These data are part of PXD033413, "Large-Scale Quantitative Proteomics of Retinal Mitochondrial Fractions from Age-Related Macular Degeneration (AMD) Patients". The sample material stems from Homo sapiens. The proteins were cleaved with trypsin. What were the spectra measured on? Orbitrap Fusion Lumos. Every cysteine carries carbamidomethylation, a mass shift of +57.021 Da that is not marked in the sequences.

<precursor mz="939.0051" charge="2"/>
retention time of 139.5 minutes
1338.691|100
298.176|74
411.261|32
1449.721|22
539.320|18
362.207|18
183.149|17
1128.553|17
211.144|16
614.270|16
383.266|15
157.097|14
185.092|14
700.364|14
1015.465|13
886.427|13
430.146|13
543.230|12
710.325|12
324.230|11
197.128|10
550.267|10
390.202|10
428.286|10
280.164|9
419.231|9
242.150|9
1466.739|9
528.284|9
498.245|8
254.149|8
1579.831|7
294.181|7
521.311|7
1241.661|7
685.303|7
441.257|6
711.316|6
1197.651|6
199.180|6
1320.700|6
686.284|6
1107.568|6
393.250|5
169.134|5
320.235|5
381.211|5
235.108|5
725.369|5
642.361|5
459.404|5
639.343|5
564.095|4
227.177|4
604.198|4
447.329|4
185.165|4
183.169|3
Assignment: SPLLQPIIEGETASFFK (0.99)
Modifications: none | Calculated monoisotopic mass: 1875.9982 Da | Matched intensity: 67% | Bond coverage: 10 of 16 | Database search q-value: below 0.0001 | From protein: Protein FAM13A (FAM13A, O94988) | Order not fixed by the main ion series: S1-P2, P6-I7, G10-E11, T12-A13, S14-F15, F16-K17
Marked peaks:
m/z 294.18: y2
m/z 528.28: y4
m/z 700.36: y6
m/z 886.43: y8
m/z 1015.47: y9
m/z 1128.55: y10
m/z 1338.69: y12
m/z 1466.74: y13
m/z 1579.83: y14
m/z 185.09: b2
m/z 298.18: b3
m/z 411.26: b4
m/z 539.32: b5
m/z 1449.72: y13-NH3
m/z 725.37: y13-NH3(2+)
m/z 280.16: b3-H2O
m/z 393.25: b4-H2O
m/z 521.31: b5-H2O
m/z 157.10: a2
m/z 383.27: a4
m/z 183.15: internal PL-CO
m/z 199.18: internal LL-CO
m/z 211.14: internal PL
m/z 227.18: internal LL
m/z 235.11: internal SF
m/z 242.15: internal LQ
m/z 324.23: internal PLL